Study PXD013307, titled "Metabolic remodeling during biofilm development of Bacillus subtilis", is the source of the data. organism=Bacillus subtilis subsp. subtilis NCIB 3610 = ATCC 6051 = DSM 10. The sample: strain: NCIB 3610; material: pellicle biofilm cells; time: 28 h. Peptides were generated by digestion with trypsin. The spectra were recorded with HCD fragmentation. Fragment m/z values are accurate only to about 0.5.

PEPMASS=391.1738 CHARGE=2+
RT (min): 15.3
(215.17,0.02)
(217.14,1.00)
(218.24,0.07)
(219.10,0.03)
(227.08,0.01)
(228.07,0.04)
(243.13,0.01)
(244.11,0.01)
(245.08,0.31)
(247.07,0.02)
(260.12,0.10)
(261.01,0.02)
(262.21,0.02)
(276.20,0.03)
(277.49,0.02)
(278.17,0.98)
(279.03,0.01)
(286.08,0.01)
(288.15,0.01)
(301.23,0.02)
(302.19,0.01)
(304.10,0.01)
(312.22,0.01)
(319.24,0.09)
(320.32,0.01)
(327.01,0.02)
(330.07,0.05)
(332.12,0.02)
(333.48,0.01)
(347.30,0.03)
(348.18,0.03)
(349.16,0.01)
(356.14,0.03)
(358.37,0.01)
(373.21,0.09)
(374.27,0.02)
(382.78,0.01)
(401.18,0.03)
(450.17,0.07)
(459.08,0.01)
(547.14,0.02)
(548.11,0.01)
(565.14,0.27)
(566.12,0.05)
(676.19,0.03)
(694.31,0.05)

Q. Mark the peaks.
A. 319.24 [y3+], 450.17 [y4+], 565.14 [y5+], 694.31 [y6+], 217.14 [b2+], 332.12 [b3+], 676.19 [y6-H2O+], 566.12 [y5+ iso1]

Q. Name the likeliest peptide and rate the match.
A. SEDMTAK (99%)

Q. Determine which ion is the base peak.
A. The peak at m/z 217.14 is assigned to b2+, which represents the first 2 residues (SE), charge 1+.